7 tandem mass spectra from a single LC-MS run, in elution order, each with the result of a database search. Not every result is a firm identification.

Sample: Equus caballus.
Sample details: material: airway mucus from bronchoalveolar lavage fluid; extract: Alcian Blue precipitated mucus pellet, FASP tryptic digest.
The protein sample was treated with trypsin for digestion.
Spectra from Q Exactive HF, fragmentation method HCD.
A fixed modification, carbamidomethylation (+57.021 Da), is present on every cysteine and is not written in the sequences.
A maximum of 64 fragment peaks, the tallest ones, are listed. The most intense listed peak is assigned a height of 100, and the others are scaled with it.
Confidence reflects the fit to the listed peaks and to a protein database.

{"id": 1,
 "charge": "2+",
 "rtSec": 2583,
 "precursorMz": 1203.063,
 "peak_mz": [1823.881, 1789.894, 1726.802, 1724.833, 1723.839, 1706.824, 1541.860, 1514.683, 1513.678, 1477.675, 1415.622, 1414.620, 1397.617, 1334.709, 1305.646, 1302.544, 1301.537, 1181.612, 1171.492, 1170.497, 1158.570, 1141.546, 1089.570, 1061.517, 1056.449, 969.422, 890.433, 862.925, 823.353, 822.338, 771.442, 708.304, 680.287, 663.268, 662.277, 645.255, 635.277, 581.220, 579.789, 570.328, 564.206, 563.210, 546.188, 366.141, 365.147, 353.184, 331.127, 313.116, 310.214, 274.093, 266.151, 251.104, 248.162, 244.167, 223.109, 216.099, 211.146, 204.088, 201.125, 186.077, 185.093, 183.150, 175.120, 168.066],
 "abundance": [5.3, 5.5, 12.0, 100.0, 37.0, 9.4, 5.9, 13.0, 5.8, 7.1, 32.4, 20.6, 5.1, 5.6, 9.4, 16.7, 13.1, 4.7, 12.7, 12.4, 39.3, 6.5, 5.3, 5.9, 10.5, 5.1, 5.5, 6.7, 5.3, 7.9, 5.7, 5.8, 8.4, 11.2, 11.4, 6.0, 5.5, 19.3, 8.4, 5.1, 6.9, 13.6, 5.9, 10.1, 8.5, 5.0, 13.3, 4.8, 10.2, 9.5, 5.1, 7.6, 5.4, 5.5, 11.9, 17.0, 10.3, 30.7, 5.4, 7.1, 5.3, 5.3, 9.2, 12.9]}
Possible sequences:
- SYNTDVPLVLMNSFNTDEDTK selected as M+2, near certain
Interpreted peaks:
223.109: a_2
248.162: y_2
251.104: b_2
310.214: internal-VPL
313.116: internal-NTD-H2O
331.127: internal-NTD
365.147: b_3
563.210: b_5-H2O
581.220: b_5
662.277: b_6-H2O
663.268: b_6-NH3
680.287: b_6
708.304: y_6
822.338: y_7
890.433: b_8
969.422: y_8
1056.449: y_9
1170.497: y_10
1171.492: y_10 iso1
1301.537: y_11
1302.544: y_11 iso1
1414.620: y_12
1415.622: y_12 iso1
1513.678: y_13
1514.683: y_13 iso1
1706.824: y_15-NH3
1723.839: y_15
1724.833: y_15 iso1

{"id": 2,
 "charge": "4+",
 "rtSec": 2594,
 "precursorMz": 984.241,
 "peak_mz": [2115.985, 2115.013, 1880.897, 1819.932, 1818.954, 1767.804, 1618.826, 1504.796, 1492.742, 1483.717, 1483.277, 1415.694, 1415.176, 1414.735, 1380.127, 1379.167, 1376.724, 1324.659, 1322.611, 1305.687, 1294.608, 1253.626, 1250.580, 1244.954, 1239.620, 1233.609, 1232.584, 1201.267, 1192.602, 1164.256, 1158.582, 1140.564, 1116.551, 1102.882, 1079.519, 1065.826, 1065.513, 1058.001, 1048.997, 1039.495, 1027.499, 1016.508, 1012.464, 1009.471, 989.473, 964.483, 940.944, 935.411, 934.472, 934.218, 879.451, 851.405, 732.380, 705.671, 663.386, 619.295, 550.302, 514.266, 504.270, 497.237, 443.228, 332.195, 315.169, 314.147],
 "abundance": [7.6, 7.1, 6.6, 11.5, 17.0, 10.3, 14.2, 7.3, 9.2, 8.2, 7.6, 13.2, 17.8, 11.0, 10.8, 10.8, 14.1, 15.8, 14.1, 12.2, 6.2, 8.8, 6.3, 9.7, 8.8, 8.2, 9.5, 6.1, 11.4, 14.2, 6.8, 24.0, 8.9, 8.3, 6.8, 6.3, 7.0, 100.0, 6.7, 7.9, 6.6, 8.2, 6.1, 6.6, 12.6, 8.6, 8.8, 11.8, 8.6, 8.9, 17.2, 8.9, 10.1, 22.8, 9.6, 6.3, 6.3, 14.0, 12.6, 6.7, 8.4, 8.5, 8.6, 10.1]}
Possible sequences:
- SLNQALLDLHALGSAQADPHLCDFLESHFLDEEVK selected as M+1, near certain
Interpreted peaks:
314.147: internal-NQA
315.169: b_3
443.228: b_4
497.237: b_5-NH3
504.270: y_4
514.266: b_5
619.295: y_5
705.671: y_17+++
732.380: y_6
879.451: y_7
940.944: y_15++
1009.471: y_16++
1016.508: y_8
1048.997: y_17-H2O++
1058.001: y_17++
1102.882: y_29+++
1140.564: y_30+++
1164.256: y_31+++
1232.584: y_10
1244.954: y_33+++
1250.580: y_21++
1322.611: y_23++
1379.167: y_24++
1415.694: b_26++
1492.742: y_12
1504.796: b_15
1767.804: y_14
1818.954: b_18
1880.897: y_15
2115.013: y_17

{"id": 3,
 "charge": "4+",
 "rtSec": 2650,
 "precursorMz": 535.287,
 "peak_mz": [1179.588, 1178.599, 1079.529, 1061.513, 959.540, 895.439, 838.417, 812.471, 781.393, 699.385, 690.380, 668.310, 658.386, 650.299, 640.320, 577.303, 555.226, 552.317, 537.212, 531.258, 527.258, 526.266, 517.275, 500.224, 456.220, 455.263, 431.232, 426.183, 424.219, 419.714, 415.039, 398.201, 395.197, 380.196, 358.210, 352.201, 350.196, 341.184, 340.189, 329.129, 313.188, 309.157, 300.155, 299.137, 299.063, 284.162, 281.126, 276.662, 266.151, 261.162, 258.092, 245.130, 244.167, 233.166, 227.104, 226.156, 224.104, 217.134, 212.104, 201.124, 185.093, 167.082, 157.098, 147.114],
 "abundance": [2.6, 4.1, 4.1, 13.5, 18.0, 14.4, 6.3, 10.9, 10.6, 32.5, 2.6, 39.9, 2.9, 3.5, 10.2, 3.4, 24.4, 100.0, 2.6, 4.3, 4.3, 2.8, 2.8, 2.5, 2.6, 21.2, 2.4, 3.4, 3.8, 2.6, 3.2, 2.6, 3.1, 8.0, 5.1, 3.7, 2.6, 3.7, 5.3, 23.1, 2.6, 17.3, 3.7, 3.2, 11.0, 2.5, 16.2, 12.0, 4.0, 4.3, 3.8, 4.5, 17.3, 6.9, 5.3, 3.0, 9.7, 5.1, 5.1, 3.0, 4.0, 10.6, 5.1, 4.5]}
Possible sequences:
- CPAPELLGGPSVFIFPPNPK selected as M+1, near certain
Interpreted peaks:
147.114: y_1
157.098: internal-PS-CO
167.082: internal-PS-H2O
185.093: internal-PS
212.104: internal-PN
217.134: internal-FP-CO
226.156: y_2-H2O
227.104: internal-PE
233.166: internal-FI-CO
244.167: y_2
245.130: internal-FP
258.092: b_2
261.162: internal-FI
266.151: internal-PAP
276.662: y_5++
284.162: internal-PSV
299.137: internal-GGPS
309.157: internal-PPN
329.129: b_3
340.189: internal-PEL
341.184: y_3-NH3
350.196: y_6++
358.210: y_3
395.197: internal-PAPE
426.183: b_4
431.232: internal-PSVF
455.263: y_4
537.212: b_5-H2O
552.317: y_5
555.226: b_5
640.320: a_6
650.299: b_6-H2O
668.310: b_6
699.385: y_6
781.393: b_7
812.471: y_7
838.417: b_8
895.439: b_9
959.540: y_8
1061.513: b_11-H2O
1079.529: b_11
1178.599: b_12

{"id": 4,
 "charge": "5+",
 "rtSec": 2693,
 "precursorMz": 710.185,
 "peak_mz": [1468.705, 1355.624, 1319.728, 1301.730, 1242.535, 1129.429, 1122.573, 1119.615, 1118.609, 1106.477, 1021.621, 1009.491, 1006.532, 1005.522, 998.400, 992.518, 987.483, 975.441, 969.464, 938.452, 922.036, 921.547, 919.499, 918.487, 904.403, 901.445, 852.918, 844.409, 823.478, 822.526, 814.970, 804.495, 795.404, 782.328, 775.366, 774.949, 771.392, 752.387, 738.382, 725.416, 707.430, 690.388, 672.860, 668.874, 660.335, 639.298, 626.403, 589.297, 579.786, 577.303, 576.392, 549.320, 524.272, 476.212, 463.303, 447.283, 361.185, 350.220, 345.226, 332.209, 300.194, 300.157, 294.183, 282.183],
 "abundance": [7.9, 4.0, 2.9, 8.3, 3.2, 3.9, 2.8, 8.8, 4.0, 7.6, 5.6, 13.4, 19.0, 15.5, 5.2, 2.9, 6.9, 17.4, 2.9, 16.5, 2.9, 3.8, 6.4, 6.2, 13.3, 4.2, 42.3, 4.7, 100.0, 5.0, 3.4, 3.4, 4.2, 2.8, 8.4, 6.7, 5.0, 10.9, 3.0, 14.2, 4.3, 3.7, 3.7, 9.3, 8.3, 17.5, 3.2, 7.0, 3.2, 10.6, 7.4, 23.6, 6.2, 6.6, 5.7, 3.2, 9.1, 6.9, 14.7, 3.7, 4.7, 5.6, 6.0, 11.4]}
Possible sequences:
- HVILLMTDGLHNMGGDPVPVIHEIRDLLDIGR selected as M+1, very likely
Interpreted peaks:
294.183: internal-PVP
332.209: b_3-H2O
345.226: y_3
350.220: b_3
463.303: b_4
549.320: y_14+++
576.392: b_5
668.874: y_11++
672.860: b_12++
707.430: b_6
725.416: y_12++
738.382: b_13++
774.949: y_13++
795.404: b_15++
814.970: y_14-NH3++
823.478: y_14++
844.409: b_16-NH3++
852.918: b_16++
901.445: b_17++
921.547: y_16++

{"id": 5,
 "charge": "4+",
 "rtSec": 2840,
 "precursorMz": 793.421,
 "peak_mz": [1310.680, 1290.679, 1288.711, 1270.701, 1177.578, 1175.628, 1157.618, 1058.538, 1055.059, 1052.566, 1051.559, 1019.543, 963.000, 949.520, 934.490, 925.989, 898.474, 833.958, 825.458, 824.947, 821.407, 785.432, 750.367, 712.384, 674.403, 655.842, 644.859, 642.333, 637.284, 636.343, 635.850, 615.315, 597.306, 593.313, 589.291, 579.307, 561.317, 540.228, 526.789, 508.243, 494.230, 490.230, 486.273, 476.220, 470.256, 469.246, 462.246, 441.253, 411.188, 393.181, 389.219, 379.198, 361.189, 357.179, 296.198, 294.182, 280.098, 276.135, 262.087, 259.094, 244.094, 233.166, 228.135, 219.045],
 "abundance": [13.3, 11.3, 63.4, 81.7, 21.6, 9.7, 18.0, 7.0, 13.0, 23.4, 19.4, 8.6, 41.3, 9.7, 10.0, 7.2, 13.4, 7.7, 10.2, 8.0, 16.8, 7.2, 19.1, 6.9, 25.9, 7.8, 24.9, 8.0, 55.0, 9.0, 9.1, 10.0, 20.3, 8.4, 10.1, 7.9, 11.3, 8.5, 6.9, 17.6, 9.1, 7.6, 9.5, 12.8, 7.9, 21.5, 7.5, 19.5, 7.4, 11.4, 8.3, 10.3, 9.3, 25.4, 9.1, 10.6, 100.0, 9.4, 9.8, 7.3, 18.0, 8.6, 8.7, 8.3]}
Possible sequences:
- EPLFQPQVHVLPPPSEELALNELVTLTC, very likely
Interpreted peaks:
228.135: internal-QV
244.094: internal-NE
259.094: internal-EE
262.087: y_2-H2O
276.135: internal-FQ
280.098: y_2
357.179: internal-LNE
379.198: internal-PPPS
389.219: internal-LFQ
393.181: y_3
411.188: internal-PPSE
462.246: internal-PQVH
469.246: b_4-H2O
476.220: y_4-H2O
486.273: internal-PLFQ
494.230: y_4
508.243: internal-PPPSE
561.317: internal-PQVHV
579.307: b_10-H2O++
597.306: b_5-H2O
615.315: b_5
635.850: b_11-H2O++
636.343: b_11-NH3++
637.284: internal-PPPSEE
644.859: b_11++
674.403: internal-PQVHVL
824.947: b_15-H2O++
833.958: b_15++
898.474: b_16++
963.000: b_17++
1019.543: b_18++
1055.059: b_19++
1058.538: b_9-H2O
1157.618: b_10-H2O
1175.628: b_10
1270.701: b_11-H2O
1288.711: b_11

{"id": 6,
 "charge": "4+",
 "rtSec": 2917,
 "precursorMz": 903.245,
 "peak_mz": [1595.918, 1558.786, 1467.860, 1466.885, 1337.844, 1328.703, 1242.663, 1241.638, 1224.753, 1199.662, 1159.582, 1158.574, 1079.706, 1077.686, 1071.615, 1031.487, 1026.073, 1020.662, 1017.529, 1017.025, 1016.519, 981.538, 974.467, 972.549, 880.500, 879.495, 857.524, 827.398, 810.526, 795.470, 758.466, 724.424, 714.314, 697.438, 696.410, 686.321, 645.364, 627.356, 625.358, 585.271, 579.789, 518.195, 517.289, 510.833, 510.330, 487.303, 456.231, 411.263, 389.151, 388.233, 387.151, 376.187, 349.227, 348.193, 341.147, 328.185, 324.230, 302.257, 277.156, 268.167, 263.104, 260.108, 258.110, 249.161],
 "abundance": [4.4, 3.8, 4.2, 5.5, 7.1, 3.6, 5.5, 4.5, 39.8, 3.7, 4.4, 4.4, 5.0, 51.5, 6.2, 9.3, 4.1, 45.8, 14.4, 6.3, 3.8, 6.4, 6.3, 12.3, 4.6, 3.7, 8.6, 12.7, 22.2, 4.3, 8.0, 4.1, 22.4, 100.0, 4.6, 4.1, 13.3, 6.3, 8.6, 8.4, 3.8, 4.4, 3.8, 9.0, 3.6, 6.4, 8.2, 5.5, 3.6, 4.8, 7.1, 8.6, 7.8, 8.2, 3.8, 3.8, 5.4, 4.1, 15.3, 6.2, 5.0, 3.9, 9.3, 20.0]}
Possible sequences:
- YIAPTVLVDVQETEPVMQEEIFGPILPIVNVR selected as M+1, near certain
Interpreted peaks:
249.161: a_2
258.110: internal-QE
260.108: internal-MQ
268.167: internal-GPI
277.156: b_2
324.230: internal-PIL
348.193: b_3
349.227: y_6++
387.151: internal-QEE
388.233: y_3
389.151: internal-MQE
411.263: internal-PTVL
456.231: internal-PVMQ
487.303: y_4
510.330: internal-PTVLV
510.833: y_9++
518.195: internal-MQEE
585.271: internal-PVMQE
625.358: internal-PTVLVD
627.356: b_6-H2O
645.364: b_6
697.438: y_6
714.314: internal-PVMQEE
810.526: y_7
857.524: b_8
972.549: b_9
1020.662: y_9
1026.073: y_18++
1071.615: b_10
1077.686: y_10
1199.662: b_11
1224.753: y_11
1328.703: b_12
1337.844: y_12
1466.885: y_13
1558.786: b_14
1595.918: y_14

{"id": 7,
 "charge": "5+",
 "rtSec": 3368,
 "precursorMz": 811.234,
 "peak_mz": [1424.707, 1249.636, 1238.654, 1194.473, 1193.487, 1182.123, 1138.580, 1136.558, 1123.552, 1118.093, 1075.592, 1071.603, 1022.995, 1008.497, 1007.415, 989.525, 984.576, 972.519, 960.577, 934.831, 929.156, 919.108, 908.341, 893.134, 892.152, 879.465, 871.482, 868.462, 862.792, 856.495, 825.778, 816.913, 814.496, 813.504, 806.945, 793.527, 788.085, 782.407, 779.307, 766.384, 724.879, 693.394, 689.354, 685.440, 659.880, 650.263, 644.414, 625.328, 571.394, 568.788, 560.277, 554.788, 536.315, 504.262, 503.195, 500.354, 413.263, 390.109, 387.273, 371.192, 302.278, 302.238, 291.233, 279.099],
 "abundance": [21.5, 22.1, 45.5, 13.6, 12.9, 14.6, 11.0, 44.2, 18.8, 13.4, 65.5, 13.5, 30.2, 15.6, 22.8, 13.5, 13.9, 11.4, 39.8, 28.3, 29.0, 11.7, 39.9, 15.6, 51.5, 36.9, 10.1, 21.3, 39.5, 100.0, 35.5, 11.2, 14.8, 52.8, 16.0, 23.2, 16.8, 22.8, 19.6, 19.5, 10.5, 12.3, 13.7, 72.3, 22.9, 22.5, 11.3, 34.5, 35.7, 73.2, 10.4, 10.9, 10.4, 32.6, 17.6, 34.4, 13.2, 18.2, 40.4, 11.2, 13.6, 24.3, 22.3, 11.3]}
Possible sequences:
- KLHEEEIQELQAQIQEQHVQ(+0.98)IDVDVSKPDLTAALR, likely
- KLHEEEIQELQAQIQEQ(+0.98)HVQIDVDVSKPDLTAALR, long shot
- KLHEEEIQELQAQIQEQHVQIDVDVSKPDLTAALR selected as M+1, long shot
Interpreted peaks (best match):
371.192: internal-EIQ
504.262: b_8++
536.315: y_10++
560.277: b_9-NH3++
568.788: b_9++
625.328: b_10++
644.414: y_6
689.354: b_11++
724.879: b_12++
766.384: b_6
806.945: y_15++
856.495: y_8
871.482: y_16++
879.465: b_7
984.576: y_9
989.525: y_18++
1071.603: y_10
1118.093: y_20++
1136.558: b_9
1182.123: y_21++
1238.654: y_22++
1249.636: b_10